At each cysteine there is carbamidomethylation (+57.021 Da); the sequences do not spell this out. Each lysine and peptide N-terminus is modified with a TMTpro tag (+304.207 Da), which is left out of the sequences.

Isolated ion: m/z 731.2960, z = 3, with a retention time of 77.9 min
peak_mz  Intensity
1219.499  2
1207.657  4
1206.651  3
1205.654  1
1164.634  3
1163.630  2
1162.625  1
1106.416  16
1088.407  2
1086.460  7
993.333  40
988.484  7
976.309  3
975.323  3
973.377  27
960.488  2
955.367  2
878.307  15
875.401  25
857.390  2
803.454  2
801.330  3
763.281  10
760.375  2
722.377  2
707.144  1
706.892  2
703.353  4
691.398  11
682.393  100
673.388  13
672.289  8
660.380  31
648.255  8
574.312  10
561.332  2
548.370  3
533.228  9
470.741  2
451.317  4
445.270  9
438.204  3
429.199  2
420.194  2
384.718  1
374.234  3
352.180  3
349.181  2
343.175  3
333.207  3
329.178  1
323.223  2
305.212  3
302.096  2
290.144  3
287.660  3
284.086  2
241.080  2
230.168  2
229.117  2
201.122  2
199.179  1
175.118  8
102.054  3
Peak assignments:
175.118	y1
290.144	y2
533.228	y4
648.255	y5
763.281	y6
878.307	y7
993.333	y8
1106.416	y9
1219.499	y10
672.289	b3
801.330	b4
973.377	b6
1086.460	b7
975.323	y8-H2O
976.309	y8-NH3
1088.407	y9-H2O
445.270	b2-H3PO4
574.312	b3-H3PO4
703.353	b4-H3PO4
760.375	b5-H3PO4
875.401	b6-H3PO4
955.367	b6-H2O
988.484	b7-H3PO4
201.122	int(DL-CO)
229.117	int(DL)
284.086	int(EGD-H2O)
302.096	int(EGD)
102.054	immonium E
305.212	intact tag
Match: S(ph)AEEGDLLDDDDNEDR [0.99]
Modified residues: phosphorylation on S1; Precursor mass error: -4.6 ppm; Explained intensity: 51%; Measured neutral mass: 2190.866 Da; Order not shown by the fragments: S1-E3, G5-D6, N13-E14

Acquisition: Sample conditions: fraction: 1. The enzyme used for digestion was trypsin. Precursors were fragmented using HCD.